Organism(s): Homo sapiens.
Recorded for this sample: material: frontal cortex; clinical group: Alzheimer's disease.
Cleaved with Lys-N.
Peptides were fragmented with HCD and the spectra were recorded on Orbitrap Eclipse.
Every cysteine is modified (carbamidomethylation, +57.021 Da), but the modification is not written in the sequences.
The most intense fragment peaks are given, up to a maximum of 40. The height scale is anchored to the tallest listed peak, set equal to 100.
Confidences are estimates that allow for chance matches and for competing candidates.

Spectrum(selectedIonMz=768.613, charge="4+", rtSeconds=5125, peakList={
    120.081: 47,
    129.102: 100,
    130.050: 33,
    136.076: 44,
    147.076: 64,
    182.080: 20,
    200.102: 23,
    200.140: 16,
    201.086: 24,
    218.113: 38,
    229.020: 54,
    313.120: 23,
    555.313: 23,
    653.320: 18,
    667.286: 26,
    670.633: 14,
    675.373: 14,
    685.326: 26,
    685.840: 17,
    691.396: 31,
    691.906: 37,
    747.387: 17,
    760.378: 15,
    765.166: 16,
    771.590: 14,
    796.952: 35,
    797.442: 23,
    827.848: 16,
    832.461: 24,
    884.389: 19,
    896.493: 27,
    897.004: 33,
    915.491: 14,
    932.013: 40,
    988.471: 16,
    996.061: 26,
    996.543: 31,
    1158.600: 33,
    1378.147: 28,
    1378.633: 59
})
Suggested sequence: KRCTYYETCATYGLNVERVFQDVAQ 0.90
Elemental formula: C133H203N37O43S2
Calculated monoisotopic mass: 3070.4277 Da
Intensity explained: 31%
Bond coverage: 6 of 24
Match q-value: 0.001
Ions assigned: 120.081: immonium F; 130.050: y_1-NH3+; 136.076: immonium Y; 147.076: y_1+; 200.102: y_2-H2O+; 201.086: y_2-NH3+; 218.113: y_2+; 667.286: b_10++; 827.848: b_13++; 884.389: b_14++; 1378.147: b_22++